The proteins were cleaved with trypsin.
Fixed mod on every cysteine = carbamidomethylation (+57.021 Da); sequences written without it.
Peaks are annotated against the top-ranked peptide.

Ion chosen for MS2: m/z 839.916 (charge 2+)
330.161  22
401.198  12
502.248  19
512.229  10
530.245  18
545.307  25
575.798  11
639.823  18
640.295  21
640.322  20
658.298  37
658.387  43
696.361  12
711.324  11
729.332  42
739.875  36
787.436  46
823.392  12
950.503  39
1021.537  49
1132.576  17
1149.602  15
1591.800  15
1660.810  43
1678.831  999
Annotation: internal ESL at 330.16, b4 at 401.20, a5 at 502.25, b5-H2O at 512.23, b5 at 530.25, y4 at 545.31, y10²⁺ at 639.82, b6-H2O at 640.30, y10²⁺ isotope at 640.32, b6 at 658.30, y5 at 658.39, y11²⁺ at 696.36, b7-H2O at 711.32, b7 at 729.33, y12²⁺ at 739.88, y6 at 787.44, y7 at 950.50, y8 at 1021.54, y9-NH3 at 1132.58, y9 at 1149.60, precursor at 1678.83
ID: AESLEQAYELNQKR
Probability correct: 99%
Other candidates: n/a
Formula: C71H115N21O26
Theoretical neutral mass: 1677.8322 Da
Explained intensity: 95%
Measured neutral mass: 1677.817 Da
Residues the ladder does not order: A1-E2, N11-R14